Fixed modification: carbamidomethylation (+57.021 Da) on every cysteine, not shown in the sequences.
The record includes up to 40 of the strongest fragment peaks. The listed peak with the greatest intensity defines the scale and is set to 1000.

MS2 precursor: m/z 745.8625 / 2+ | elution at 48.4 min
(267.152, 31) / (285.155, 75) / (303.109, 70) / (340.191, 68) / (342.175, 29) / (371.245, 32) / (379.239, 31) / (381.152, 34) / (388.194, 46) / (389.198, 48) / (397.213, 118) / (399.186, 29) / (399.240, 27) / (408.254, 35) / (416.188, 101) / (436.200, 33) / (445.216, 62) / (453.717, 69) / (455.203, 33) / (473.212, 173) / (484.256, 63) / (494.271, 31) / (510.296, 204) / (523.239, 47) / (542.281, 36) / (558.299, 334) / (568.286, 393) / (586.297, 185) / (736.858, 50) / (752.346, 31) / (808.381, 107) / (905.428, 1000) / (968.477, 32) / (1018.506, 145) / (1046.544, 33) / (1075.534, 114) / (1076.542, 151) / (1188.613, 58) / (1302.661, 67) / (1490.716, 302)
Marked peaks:
m/z 523.239: y5
m/z 808.381: y8 +GDL
m/z 905.428: y9 +P
m/z 1018.506: y10 +L
m/z 1075.534: y11 +G
m/z 1188.613: y12 +L
m/z 1302.661: y14 +GG
m/z 303.109: b4
m/z 416.188: b5 +L
m/z 473.212: b6 +G
m/z 586.297: b7 +L
m/z 968.477: b11
m/z 455.203: b6-H2O
m/z 568.286: b7-H2O
m/z 445.216: a6
m/z 558.299: a7
m/z 736.858: prec-H2O^2+
m/z 1490.716: prec
m/z 285.155: int GGLG
m/z 1076.542: y11 isotope
Top candidate: GMGGLGLPGDLSSSSR, probability 90%
Error: -6.1 ppm
Explained intensity: 77%
Bond coverage: 7 of 15
Measured neutral mass: 1489.710 Da
Stretches of unproven order: G1-M2, G9-L11, S12-R16

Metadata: Enzymatic digestion was performed using trypsin.